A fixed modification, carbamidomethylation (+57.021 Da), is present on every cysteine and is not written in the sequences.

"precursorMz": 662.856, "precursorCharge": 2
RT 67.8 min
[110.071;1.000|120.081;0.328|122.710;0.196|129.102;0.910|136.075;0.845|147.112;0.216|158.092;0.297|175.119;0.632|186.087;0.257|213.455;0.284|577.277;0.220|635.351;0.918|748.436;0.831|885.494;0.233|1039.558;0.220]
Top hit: LGDPGHIAELFR
Probability: 0.90
Mods: none; Molecular formula: C60H93N17O17; Theoretical neutral mass: 1323.6935 Da; Intensity explained: 63%; Cleavages seen: 5 of 11; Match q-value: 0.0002; Stretches of unproven order: L1-D3, P4-G5, A8-F11
Marked peaks: 175.119 y1 | 635.351 y5 | 748.436 y6 | 885.494 y7 | 1039.558 y9 | 577.277 b6 | 158.092 y1-NH3 | 110.071 imm H | 120.081 imm F

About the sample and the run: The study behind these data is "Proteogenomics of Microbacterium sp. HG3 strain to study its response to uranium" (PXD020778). Species sampled: Microbacterium sp. Experimental condition: strain: HG3. The protein sample was treated with trypsin for digestion. Measurements were performed with Q Exactive HF as the instrument.